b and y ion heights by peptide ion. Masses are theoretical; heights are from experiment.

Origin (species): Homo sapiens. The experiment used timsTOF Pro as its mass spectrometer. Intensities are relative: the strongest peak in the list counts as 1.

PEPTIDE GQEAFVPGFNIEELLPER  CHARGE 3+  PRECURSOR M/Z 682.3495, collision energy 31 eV
315.130	1.00 "b3"
386.167	0.37 "b4"
401.214	0.43 "y3"
514.298	0.70 "y4"
627.382	0.63 "y5"
630.335	0.66 "y10^2+"
632.304	0.62 "b6"
707.372	0.72 "y12^2+"
756.425	0.19 "y6"
756.906	0.62 "y13^2+"
885.468	0.54 "y7"
998.552	0.37 "y8"
1413.737	0.37 "y12"

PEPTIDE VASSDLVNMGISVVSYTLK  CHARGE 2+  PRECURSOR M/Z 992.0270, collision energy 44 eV
260.197	0.33 "y2"
361.245	0.40 "y3"
460.204	0.39 "b5"
524.308	0.40 "y4"
573.288	1.00 "b6"
611.340	0.68 "y5"
672.356	0.42 "b7"
710.408	0.34 "y6"
786.399	0.21 "b8"
809.477	0.32 "y7"
896.509	0.90 "y8"
917.440	0.24 "b9"
974.461	0.11 "b10"
1009.593	0.25 "y9"
1066.614	0.50 "y10"
1087.545	0.34 "b11"
1174.577	0.03 "b12"
1197.655	0.52 "y11"
1311.698	0.36 "y12"
1410.766	0.11 "y13"
1523.850	0.17 "y14"

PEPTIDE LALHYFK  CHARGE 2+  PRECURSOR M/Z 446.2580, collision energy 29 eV
294.181	0.41 "y2"
435.271	0.52 "b4"
457.245	1.00 "y3"
594.303	0.70 "y4"
598.335	0.53 "b5"
707.388	0.72 "y5"
778.425	0.53 "y6"

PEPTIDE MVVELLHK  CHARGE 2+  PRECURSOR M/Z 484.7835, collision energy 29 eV
231.116	0.67 "b2"
284.172	0.89 "y2"
397.256	1.00 "y3"
639.382	0.34 "y5"
738.451	0.49 "y6"

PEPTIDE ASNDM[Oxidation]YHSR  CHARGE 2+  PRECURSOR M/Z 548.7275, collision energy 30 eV
399.210	1.00 "y3"
562.273	0.63 "y4"
709.309	0.56 "y5"
824.336	0.11 "y6"
938.378	0.44 "y7"

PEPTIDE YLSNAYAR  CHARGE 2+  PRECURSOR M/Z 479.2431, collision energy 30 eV
246.156	0.01 "y2"
277.155	0.02 "b2"
364.187	0.01 "b3"
409.219	0.05 "y3"
478.230	0.01 "b4"
480.257	0.08 "y4"
549.267	0.01 "b5"
594.299	0.08 "y5"
681.331	1.00 "y6"
712.330	0.01 "b6"
794.416	0.15 "y7"

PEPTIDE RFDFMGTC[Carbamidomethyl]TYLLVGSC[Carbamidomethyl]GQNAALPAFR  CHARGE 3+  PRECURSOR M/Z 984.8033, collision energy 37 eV
428.195	0.96 "b7^2+"
490.277	0.91 "y4"
558.734	1.00 "b9^2+"
603.361	0.47 "y5"
674.398	0.68 "y6"
674.825	0.89 "y13^2+"
696.807	0.91 "b11^2+"
697.313	0.74 "b5"
745.436	0.43 "y7"
753.349	0.64 "b12^2+"
754.334	0.83 "b6"
855.382	0.07 "b7"
859.478	0.70 "y8"
983.436	0.64 "b17^2+"
987.537	0.45 "y9"
1015.412	0.77 "b8"
1044.558	0.36 "y10"
1116.460	0.58 "b9"
1175.524	0.78 "b21^2+"
1204.589	0.77 "y11"
1232.066	0.57 "b22^2+"
1348.643	0.19 "y13"

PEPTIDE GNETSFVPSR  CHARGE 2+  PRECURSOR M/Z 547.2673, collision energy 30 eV
301.114	0.48 "b3"
359.204	1.00 "y3"
402.162	0.15 "b4"
458.272	0.32 "y4"
605.341	0.80 "y5"
692.373	0.53 "y6"
735.331	0.28 "b7"
793.420	0.66 "y7"
832.384	0.20 "b8"
922.463	0.57 "y8"

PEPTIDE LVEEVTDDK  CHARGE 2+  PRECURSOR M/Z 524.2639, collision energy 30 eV
262.140	0.21 "y2"
377.167	0.13 "y3"
478.214	0.54 "y4"
577.283	0.31 "y5"
671.361	0.34 "b6"
706.325	1.00 "y6"
835.368	0.28 "y7"
901.415	0.28 "b8"
934.436	0.23 "y8"

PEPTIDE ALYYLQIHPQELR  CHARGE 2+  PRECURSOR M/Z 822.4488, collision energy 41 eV
288.203	0.34 "y2"
348.192	0.26 "b3"
417.246	0.19 "y3"
511.255	0.23 "b4"
624.339	0.22 "b5"
642.357	1.00 "y5"
752.398	0.03 "b6"
779.416	0.25 "y6"
865.482	0.23 "b7"
892.500	0.35 "y7"
1002.541	0.17 "b8"
1020.559	0.03 "y8"
1133.643	0.11 "y9"
1296.706	0.15 "y10"
1356.695	0.23 "b11"
1459.769	0.15 "y11"

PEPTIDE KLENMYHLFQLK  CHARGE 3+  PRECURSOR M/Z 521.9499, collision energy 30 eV
371.229	0.40 "b3"
390.191	1.00 "b6^2+"
393.237	0.53 "y6^2+"
485.272	0.46 "b4"
535.324	0.36 "y4"
616.312	0.44 "b5"
648.408	0.81 "y5"
718.374	0.76 "y11^2+"
779.376	0.48 "b6"
785.467	0.40 "y6"
948.530	0.43 "y7"
1079.571	0.32 "y8"
1193.614	0.37 "y9"

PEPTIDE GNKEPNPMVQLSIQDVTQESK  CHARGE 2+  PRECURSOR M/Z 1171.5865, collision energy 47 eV
592.294	0.82 "y5"
806.389	0.83 "y7"
967.467	1.00 "b9"
1208.609	0.43 "b11"
1247.648	0.72 "y11"
1408.725	0.23 "b13"

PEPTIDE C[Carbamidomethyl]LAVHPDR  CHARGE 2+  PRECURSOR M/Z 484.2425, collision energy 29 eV
274.122	0.58 "b2"
345.159	0.48 "b3"
387.199	0.39 "y3"
524.258	0.30 "y4"
623.326	1.00 "y5"
678.339	0.49 "b6"
694.363	0.93 "y6"
807.447	0.57 "y7"